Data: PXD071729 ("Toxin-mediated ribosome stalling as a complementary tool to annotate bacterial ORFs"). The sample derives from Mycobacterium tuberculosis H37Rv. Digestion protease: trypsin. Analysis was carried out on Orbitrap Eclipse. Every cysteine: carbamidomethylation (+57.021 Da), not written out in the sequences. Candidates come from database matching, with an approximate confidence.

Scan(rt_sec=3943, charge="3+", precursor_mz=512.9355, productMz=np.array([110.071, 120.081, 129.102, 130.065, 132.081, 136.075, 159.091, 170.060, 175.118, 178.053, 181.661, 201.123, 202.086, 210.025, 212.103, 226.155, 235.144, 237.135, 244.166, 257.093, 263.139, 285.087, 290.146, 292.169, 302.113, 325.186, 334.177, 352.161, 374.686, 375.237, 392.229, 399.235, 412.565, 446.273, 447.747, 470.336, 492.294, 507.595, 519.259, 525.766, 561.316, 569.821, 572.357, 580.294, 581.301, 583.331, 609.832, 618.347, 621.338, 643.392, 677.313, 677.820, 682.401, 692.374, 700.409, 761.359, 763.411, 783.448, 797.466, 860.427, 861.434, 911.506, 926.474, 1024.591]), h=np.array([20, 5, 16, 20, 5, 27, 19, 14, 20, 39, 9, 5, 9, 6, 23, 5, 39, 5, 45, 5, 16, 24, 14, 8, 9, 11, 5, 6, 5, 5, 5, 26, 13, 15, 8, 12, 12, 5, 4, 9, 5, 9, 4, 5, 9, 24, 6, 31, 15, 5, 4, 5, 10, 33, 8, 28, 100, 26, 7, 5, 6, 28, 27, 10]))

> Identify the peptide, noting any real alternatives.
WDPNIQTVHAVTR - almost certain, 99%

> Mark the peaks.
imm H = 110.071, imm W = 159.091, y1 = 175.118, y5²⁺ = 292.169, b2 = 302.113, int(PNI) = 325.186, y3 = 375.237, y7²⁺ = 392.229, y11³⁺ = 412.565, y4 = 446.273, y8-NH3²⁺ = 447.747, y10²⁺ = 569.821, y5 = 583.331, y11-NH3²⁺ = 609.832, y11²⁺ = 618.347, y6 = 682.401, y7 = 783.448, y8 = 911.506, y9 = 1024.591